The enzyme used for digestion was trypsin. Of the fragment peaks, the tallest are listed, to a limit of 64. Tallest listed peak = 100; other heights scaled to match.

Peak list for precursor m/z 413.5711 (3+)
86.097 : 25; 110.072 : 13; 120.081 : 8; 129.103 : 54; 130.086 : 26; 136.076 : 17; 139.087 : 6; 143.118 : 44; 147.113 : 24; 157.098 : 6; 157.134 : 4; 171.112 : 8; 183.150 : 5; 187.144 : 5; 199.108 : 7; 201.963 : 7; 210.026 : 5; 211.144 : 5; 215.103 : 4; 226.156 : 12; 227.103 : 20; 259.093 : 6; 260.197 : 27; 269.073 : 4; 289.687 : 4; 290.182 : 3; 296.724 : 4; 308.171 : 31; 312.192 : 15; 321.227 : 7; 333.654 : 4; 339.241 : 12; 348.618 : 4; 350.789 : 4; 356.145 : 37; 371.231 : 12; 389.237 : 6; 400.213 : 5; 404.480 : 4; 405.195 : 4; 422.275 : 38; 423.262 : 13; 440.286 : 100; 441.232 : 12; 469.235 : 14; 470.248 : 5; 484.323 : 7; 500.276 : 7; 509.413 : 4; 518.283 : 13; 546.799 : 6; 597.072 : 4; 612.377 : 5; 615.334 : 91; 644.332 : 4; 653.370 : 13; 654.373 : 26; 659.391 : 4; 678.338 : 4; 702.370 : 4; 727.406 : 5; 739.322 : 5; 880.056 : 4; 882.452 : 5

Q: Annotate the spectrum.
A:
  147.113 y1 +K
  260.197 y2 +I
  389.237 y3 +E
  518.283 y4 +E
  615.334 y5 +P
  308.171 y5²⁺
  702.370 y6 +S
  400.213 y7²⁺ +P
  226.156 b2 +KP
  339.241 b3 +I
  440.286 b4 +T
  546.799 b10²⁺
  129.103 y1-H2O
  130.086 y1-NH3
  371.231 y3-H2O
  500.276 y4-H2O
  882.452 y8-H2O
  321.227 b3-H2O
  422.275 b4-H2O
  423.262 b4-NH3
  171.112 int(TP-CO)
  183.150 int(PI-CO)
  199.108 int(TP)
  211.144 int(PI)
  227.103 int(PE)
  259.093 int(EE)
  312.192 int(PIT)
  356.145 int(PEE)
  86.097 L/I immonium

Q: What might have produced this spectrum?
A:
  KPITPSPEEIK - 0.99

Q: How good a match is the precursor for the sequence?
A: With a calculated m/z of 413.5712, the error comes to -0.3 ppm.

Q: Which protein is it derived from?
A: Ribosomal RNA small subunit methyltransferase H (rsmH, O25411, Helicobacter pylori), residues 281 to 291.

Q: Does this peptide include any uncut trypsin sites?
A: No missed cleavages.